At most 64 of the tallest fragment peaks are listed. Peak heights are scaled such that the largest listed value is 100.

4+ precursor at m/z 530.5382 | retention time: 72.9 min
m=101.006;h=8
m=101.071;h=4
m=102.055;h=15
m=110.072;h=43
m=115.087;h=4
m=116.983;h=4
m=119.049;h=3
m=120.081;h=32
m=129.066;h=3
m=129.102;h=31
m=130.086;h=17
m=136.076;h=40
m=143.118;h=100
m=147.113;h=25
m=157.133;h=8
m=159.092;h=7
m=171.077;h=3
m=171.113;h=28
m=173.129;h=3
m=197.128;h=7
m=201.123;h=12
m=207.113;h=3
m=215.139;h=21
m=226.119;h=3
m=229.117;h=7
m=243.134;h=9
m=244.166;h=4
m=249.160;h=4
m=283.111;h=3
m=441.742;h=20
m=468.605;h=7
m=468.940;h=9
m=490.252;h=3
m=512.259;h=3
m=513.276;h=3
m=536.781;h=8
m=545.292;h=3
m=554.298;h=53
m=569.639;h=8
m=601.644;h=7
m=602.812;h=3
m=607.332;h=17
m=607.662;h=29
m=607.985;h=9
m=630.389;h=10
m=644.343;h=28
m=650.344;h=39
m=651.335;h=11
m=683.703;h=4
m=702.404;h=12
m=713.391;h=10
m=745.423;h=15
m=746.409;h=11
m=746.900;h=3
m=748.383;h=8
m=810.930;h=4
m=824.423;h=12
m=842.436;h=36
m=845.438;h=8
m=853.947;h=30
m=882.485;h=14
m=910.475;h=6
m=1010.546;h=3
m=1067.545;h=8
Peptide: AVELSQLRDPQHDLDRVK
Chance of being right: 99%
Other possibilities: none
Formula: C90H151N29O30; Theoretical neutral mass: 2118.1182 Da; Precursor error: +2.6 ppm; Explained intensity: 65%; Cleavages seen: 10 of 17; Order not fixed by the main ion series: A1-V2, S5-Q6, L7-D9, L14-V17
Peak assignments: {"imm Q": 101.071, "imm E": 102.055, "imm H": 110.072, "y1-H2O": 129.102, "y1-NH3": 130.086, "a2": 143.118, "y1": 147.113, "b2": 171.113, "internal LS-CO": 173.129, "internal LS": 201.123, "internal EL-CO": 215.139, "internal PQ": 226.119, "internal VE": 229.117, "internal EL": 243.134, "y7²⁺": 441.742, "internal QLRD": 513.276, "y9-H2O²⁺": 545.292, "y9²⁺": 554.298, "y14³⁺": 569.639, "y10-H2O²⁺": 602.812, "y15³⁺": 607.332, "y15³⁺+i": 607.662, "y5": 630.389, "y16³⁺": 650.344, "y6": 745.423, "y12²⁺": 746.409, "y14-NH3²⁺": 845.438, "y14²⁺": 853.947, "y7": 882.485, "y15²⁺": 910.475, "y8": 1010.546}

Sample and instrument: Taxon: Homo sapiens. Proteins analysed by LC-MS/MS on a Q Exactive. Precursor fragmentation: HCD.